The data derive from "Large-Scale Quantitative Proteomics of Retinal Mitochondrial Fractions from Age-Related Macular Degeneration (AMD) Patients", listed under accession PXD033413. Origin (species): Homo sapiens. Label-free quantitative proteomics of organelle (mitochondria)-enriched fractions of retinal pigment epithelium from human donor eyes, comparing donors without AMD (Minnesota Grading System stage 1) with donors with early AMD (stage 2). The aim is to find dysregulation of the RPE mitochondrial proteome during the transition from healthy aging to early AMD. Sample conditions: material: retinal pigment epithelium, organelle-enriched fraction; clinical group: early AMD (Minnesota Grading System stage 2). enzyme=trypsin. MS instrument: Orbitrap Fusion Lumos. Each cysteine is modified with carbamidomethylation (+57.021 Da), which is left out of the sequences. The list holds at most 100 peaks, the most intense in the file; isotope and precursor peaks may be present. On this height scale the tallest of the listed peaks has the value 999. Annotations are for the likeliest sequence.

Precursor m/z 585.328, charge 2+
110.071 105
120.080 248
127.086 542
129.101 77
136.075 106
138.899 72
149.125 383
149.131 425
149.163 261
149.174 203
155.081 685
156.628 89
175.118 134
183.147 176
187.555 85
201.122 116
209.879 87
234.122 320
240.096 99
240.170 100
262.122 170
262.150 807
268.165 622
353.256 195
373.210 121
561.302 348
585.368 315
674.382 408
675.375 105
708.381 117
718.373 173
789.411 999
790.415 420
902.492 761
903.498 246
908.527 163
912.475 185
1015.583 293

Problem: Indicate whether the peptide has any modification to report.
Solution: Nope.

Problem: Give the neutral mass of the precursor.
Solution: The m/z less the proton mass (1.00728), all multiplied by 2, is 1168.641 Da.

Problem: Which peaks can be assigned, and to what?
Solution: y1 +R 175.118 | y2 +S 262.150 | y5 +LAD 561.302 | y6 +I 674.382 | y7 +D 789.411 | y8 +L 902.492 | y9 +L 1015.583 | b2 +GP 155.081 | b3 +L 268.165 | a2 127.086 | a3 240.170 | y7 13C 790.415 | y8 13C 903.498

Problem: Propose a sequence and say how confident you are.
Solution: GPLLDILADSR
Confidence in the match: 99%

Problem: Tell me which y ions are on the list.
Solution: y1, y2, y5, y6, y7, y8 and y9.

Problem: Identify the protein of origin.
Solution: Mannosyl-oligosaccharide glucosidase (MOGS, Q13724), residues 710 to 720.

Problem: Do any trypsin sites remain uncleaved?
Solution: There are none.